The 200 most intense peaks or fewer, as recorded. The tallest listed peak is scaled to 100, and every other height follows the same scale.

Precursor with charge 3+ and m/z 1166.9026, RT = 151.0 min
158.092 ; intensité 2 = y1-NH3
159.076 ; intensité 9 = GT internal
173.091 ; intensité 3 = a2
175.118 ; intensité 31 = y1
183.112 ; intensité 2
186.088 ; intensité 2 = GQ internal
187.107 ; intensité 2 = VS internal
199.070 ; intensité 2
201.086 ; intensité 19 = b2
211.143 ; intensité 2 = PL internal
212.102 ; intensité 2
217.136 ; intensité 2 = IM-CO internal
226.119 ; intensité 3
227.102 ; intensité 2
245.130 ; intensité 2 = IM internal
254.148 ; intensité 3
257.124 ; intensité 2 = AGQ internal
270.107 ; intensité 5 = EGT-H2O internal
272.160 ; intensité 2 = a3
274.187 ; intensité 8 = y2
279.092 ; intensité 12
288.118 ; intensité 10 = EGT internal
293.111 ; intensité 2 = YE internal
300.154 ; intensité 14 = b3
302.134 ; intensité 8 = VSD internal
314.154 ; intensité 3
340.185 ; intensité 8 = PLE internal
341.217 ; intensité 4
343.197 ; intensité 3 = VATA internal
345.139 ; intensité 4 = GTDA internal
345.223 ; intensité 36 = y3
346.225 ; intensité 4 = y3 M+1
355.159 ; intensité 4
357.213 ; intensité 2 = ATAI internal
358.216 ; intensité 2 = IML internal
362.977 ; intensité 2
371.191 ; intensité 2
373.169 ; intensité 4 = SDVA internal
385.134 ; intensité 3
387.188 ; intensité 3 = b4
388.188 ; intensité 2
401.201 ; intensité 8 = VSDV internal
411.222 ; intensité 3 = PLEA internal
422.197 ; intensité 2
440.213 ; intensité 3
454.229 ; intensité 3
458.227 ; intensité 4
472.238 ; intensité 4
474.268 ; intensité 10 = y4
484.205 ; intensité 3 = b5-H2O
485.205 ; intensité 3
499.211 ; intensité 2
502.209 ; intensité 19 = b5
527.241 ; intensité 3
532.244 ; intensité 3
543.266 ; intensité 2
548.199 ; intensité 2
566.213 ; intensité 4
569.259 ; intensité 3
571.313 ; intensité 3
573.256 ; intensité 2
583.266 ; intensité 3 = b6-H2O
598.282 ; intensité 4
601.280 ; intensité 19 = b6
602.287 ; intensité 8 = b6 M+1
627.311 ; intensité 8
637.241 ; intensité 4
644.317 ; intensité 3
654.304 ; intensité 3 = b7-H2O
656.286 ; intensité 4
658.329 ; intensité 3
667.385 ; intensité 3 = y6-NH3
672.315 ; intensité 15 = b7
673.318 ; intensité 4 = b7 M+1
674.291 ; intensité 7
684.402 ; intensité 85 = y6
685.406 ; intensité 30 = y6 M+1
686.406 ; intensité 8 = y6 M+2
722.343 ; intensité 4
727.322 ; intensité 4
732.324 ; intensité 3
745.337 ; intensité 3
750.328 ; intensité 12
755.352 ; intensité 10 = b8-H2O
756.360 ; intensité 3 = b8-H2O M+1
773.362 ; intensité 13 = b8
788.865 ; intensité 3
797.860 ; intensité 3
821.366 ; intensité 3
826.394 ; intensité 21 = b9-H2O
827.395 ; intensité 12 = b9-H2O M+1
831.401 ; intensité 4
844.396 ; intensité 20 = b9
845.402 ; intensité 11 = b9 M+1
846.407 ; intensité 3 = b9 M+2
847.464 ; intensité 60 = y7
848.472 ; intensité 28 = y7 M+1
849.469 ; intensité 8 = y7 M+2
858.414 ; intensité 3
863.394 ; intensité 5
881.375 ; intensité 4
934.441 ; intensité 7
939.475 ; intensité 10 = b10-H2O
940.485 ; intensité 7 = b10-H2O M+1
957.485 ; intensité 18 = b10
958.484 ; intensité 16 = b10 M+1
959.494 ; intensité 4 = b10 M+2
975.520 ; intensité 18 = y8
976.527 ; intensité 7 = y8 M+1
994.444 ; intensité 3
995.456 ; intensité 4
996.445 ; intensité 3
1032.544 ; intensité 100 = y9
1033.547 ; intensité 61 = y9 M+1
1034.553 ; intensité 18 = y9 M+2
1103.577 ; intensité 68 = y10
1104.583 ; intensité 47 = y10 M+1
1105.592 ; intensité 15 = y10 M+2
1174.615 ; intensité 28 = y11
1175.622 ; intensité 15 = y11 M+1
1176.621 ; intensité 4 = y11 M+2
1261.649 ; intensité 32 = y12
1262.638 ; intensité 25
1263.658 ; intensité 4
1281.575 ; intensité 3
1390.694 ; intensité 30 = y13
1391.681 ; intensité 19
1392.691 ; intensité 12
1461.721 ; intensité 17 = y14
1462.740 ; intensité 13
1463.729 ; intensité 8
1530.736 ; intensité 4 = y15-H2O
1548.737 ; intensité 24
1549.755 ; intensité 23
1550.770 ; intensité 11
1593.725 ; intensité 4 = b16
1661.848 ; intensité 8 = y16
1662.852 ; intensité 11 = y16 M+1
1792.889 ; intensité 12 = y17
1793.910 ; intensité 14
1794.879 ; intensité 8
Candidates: {"AEVSDVATAIYEGTDAIMLSAESAAGQYPLEAVR": "99%"}
Precursor mass error: -0.3 ppm
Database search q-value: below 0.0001
Protein: Pyruvate kinase (pyk, Q5LMG3)
Position in protein: 290-323
Protein's organism: Ruegeria pomeroyi
Order not fixed by the main ion series: A1-E2, Y11-A16, L19-S20, P29-L30

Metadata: Species listed for the study: Alteromonas macleodii and Ruegeria pomeroyi DSS-3. Experimental condition: strain: DSS-3; material: cells; medium: glucose + acetate. Peptides were produced with trypsin as the protease. Data were collected on Orbitrap Fusion.